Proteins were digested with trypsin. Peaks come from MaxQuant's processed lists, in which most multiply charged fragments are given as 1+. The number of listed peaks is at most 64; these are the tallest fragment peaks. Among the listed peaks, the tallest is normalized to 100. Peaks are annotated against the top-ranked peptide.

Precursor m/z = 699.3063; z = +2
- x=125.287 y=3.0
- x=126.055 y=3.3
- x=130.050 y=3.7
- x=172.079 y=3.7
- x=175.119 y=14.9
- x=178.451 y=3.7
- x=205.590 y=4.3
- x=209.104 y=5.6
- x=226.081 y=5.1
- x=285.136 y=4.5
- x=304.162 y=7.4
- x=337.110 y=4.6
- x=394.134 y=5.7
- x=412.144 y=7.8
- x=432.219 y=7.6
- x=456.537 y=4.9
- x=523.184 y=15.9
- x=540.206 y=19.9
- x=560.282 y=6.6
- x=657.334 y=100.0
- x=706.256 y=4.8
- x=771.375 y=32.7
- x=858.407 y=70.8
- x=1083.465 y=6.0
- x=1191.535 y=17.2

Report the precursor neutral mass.
1396.598 Da, where the mass equals 2 times (m/z − 1.00728).

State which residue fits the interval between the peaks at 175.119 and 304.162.
The gap amounts to 129.043; the matching residue is glutamate (E) at residue mass 129.043.

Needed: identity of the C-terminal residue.
R, arginine.

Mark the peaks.
  175.119 y1
  304.162 y2
  432.219 y3
  560.282 y4
  657.334 y5
  771.375 y6
  858.407 y7
  412.144 b4
  540.206 b5
  394.134 b4-H2O
  523.184 b5-NH3

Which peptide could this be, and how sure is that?
(pyro)-QGENQSNPQQER [99%]